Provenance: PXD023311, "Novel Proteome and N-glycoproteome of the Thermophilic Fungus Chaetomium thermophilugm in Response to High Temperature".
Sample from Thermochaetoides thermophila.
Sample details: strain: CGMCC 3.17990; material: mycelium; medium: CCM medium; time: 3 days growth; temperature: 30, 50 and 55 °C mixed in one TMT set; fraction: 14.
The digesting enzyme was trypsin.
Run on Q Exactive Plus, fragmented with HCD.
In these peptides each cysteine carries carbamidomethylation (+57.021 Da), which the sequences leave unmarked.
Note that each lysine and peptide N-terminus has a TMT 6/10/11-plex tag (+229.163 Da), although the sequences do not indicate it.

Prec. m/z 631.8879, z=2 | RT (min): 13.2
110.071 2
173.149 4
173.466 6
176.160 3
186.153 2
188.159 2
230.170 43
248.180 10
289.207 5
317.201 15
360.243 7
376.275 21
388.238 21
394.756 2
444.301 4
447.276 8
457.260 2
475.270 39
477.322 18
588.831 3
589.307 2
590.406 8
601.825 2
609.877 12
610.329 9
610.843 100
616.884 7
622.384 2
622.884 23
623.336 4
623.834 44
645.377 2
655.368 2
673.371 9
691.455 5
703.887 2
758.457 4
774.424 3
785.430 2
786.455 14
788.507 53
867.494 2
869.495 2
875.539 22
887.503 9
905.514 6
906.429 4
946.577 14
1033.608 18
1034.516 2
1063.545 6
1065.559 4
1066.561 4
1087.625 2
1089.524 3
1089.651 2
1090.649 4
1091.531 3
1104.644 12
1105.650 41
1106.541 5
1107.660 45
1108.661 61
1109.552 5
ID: SASPTLTK, probability 99%
Modified residues: only the fixed ones
Calculated monoisotopic mass: 1261.7647 Da
Source protein: Putative calcium ion binding protein (CTHT_0015240, G0S1Y0)
Position in protein: 967-974
Measured neutral mass: 1261.761 Da
Order taken from the database: none
Peak assignments:
110.071 2 ?
173.149 4 ?
173.466 6 ?
176.160 3 ?
186.153 2 ?
188.159 2 ?
230.170 43 intact tag
248.180 10 ?
289.207 5 a1
317.201 15 b1
360.243 7 a2
376.275 21 y1
388.238 21 b2
394.756 2 y5 2+
444.301 4 ?
447.276 8 a3
457.260 2 b3-H2O
475.270 39 b3
477.322 18 y2
588.831 3 ?
589.307 2 ?
590.406 8 y3
601.825 2 ?
609.877 12 ?
610.329 9 ?
610.843 100 ?
616.884 7 ?
622.384 2 ?
622.884 23 prec-H2O 2+
623.336 4 ?
623.834 44 ?
645.377 2 a5
655.368 2 ?
673.371 9 b5
691.455 5 y4
703.887 2 ?
758.457 4 a6
774.424 3 ?
785.430 2 ?
786.455 14 b6
788.507 53 y5
867.494 2 ?
869.495 2 b7-H2O
875.539 22 y6
887.503 9 b7
905.514 6 ?
906.429 4 ?
946.577 14 y7
1033.608 18 ?
1034.516 2 ?
1063.545 6 ?
1065.559 4 ?
1066.561 4 ?
1087.625 2 ?
1089.524 3 ?
1089.651 2 ?
1090.649 4 ?
1091.531 3 ?
1104.644 12 ?
1105.650 41 ?
1106.541 5 ?
1107.660 45 ?
1108.661 61 ?
1109.552 5 ?